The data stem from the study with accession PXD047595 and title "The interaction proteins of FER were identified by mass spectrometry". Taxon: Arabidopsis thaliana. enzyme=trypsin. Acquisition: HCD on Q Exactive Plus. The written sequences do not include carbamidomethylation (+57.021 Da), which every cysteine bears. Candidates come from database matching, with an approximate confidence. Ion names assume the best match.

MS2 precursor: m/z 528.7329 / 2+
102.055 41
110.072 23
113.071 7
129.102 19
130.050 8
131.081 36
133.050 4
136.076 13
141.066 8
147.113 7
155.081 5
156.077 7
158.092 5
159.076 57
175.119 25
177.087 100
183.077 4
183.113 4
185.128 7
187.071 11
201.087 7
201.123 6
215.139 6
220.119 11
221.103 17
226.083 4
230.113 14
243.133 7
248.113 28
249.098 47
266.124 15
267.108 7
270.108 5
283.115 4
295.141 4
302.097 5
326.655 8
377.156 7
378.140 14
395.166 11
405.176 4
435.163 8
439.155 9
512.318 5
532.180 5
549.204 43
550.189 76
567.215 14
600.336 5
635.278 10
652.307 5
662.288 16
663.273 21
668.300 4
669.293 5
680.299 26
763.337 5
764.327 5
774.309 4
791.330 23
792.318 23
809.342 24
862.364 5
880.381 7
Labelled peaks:
y2	177.087
b2	266.124
b3	395.166
b5	567.215
b6	680.299
b7	809.342
b7^2	405.176
b8	880.381
y2-H2O	159.076
y3-H2O	230.113
b2-H2O	248.113
b2-NH3	249.098
b3-H2O	377.156
b3-NH3	378.140
b4-NH3	435.163
b5-H2O	549.204
b5-NH3	550.189
b6-NH3	663.273
b7-NH3	792.318
b8-H2O	862.364
a6	652.307
int. EA-H2O	183.077
int. EG	187.071
int. EA	201.087
int. LE-CO	215.139
int. LE	243.133
int. HE	267.108
int. EGD	302.097
int. HEGD	439.155
immonium E	102.055
immonium H	110.072
Sequences that fit:
#1 QHEGDLEASA, very high
Chemical formula: C42H65N13O19; Monoisotopic mass: 1055.4520 Da; Precursor mass error: -0.7 ppm; Matched intensity: 69%; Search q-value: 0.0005; Neutral mass: 1055.451 Da; Termini: one end was not made by the enzyme